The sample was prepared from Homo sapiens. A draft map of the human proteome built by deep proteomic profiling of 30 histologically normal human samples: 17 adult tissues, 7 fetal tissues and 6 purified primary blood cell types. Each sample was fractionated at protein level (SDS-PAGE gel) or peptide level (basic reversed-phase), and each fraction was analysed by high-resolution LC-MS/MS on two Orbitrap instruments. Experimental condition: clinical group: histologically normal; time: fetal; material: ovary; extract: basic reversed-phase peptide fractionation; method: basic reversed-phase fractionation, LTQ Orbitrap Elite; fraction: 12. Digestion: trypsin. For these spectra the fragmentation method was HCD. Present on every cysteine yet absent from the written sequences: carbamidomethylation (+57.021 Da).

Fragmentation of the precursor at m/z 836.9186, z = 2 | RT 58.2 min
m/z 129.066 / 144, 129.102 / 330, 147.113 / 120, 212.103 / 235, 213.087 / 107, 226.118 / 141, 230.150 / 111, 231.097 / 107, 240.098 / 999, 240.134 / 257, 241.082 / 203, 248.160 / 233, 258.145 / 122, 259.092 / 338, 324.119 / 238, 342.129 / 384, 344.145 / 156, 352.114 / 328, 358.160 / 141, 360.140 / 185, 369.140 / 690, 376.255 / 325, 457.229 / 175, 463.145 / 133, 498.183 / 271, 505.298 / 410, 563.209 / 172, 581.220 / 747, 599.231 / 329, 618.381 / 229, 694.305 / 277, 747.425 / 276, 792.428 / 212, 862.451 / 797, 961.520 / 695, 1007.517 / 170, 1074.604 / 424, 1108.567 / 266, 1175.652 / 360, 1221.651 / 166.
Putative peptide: [Gln->pyro-Glu]-QQEETLVDEIEKTK (near certain, 99%)
Mods: cyclisation to pyroglutamate on the N-terminus
Calculated monoisotopic mass: 1671.8203 Da
Share of listed intensity explained: 86%
Bond coverage: 12 of 13
From protein: Structural maintenance of chromosomes protein 1B (SMC1B, Q8NDV3)
Observed mass: 1671.823 Da
Matched peaks:
y1-H2O: 129.102
y1: 147.113
a2: 212.103
int ET-H2O: 213.087
y2-H2O: 230.150
int ET: 231.097
b2: 240.098
int EK-H2O: 240.134
int EE-H2O: 241.082
y2: 248.160
int EK: 258.145
int EE: 259.092
int EET-H2O: 342.129
int VDE: 344.145
b3-NH3: 352.114
int DEI: 358.160
int EET: 360.140
b3: 369.140
y3: 376.255
int LVDE: 457.229
b4: 498.183
y4: 505.298
b5-H2O: 581.220
b5: 599.231
y5: 618.381
b6-H2O: 694.305
y6: 747.425
y7: 862.451
y8: 961.520
y9: 1074.604
y10: 1175.652